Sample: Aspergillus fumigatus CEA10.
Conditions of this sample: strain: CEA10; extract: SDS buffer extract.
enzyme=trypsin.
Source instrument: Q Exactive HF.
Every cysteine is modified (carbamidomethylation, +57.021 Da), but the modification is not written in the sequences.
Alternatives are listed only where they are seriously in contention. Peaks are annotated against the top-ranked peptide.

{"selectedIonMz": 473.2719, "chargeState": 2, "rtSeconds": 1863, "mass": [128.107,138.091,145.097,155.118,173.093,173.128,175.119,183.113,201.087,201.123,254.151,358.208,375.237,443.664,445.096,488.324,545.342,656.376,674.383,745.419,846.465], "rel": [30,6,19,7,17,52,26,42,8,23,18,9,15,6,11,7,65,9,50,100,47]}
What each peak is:
m/z 145.097: TA-CO internal
m/z 173.093: TA internal
m/z 173.128: a(2)
m/z 175.119: y(1)
m/z 183.113: b(2)-H2O
m/z 201.087: AE internal
m/z 201.123: b(2)
m/z 254.151: b(3)-H2O
m/z 358.208: y(3)-NH3
m/z 375.237: y(3)
m/z 488.324: y(4)
m/z 545.342: y(5)
m/z 656.376: y(6)-H2O
m/z 674.383: y(6)
m/z 745.419: y(7)
m/z 846.465: y(8)
Best match: VTAEGLTVR (99%)
PTMs: none
Calculated mass: 944.5291 Da
Precursor mass error: +0.2 ppm
Intensity explained: 89%
Backbone bonds with an ion: 7 of 8
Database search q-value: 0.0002